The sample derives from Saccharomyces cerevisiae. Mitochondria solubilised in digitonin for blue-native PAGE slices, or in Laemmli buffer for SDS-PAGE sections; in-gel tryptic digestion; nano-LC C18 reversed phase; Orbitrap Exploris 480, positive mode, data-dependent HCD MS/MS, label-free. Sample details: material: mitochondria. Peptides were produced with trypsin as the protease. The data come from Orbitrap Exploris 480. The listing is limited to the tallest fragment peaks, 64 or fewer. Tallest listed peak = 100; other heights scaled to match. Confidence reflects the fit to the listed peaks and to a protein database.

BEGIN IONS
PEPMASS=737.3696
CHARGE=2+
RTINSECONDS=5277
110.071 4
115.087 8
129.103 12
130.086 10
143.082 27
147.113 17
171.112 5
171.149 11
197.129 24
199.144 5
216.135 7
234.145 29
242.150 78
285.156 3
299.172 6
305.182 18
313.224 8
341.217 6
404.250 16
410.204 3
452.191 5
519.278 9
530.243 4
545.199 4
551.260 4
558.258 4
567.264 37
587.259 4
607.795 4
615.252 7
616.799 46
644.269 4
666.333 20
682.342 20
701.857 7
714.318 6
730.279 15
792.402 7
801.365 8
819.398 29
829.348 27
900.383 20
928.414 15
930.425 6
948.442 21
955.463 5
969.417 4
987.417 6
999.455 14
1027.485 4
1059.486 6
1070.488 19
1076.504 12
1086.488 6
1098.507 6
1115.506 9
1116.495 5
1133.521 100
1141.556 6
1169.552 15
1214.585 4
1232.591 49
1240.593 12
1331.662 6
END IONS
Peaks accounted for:
- 147.11: y1 +K
- 234.15: y2 +S
- 305.18: y3 +A
- 404.25: y4 +V
- 519.28: y5 +D
- 682.34: y6 +Y
- 819.40: y7 +H
- 410.20: y7++
- 948.44: y8 +E
- 1076.50: y9 +Q
- 1133.52: y10 +G
- 567.26: y10++
- 1232.59: y11 +V
- 616.80: y11++
- 1331.66: y12 +V
- 666.33: y12++
- 701.86: y13++ +A
- 143.08: b2 +AA
- 242.15: b3 +V
- 341.22: b4 +V
- 792.40: b8
- 955.46: b9 +Y
- 1070.49: b10 +D
- 1169.55: b11 +V
- 1240.59: b12 +A
- 129.10: y1-H2O
- 130.09: y1-NH3
- 216.14: y2-H2O
- 930.43: y8-H2O
- 530.24: y9-NH3++
- 1115.51: y10-H2O
- 1116.50: y10-NH3
- 558.26: y10-H2O++
- 1214.59: y11-H2O
- 607.80: y11-H2O++
- 115.09: a2
- 313.22: a4
- 1141.56: a11
- 171.11: int(AV)
- 171.15: int(VV-CO)
- 199.14: int(VV)
- 285.16: int(VGQ)
- 452.19: int(GQEH)
- 545.20: int(EHYD)
- 110.07: immonium H
Suggested sequence: AAVVGQEHYDVASK
P(correct): 0.99
Modifications: none; Chemical formula: C64H100N18O22; Precursor error: -0.9 ppm; Matched intensity: 80%; Cleavages seen: 13 of 13; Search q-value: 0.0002; Protein: ATP synthase subunit beta, mitochondrial (ATP2, P00830); Neutral mass: 1472.725 Da; Specificity: one end was not made by the enzyme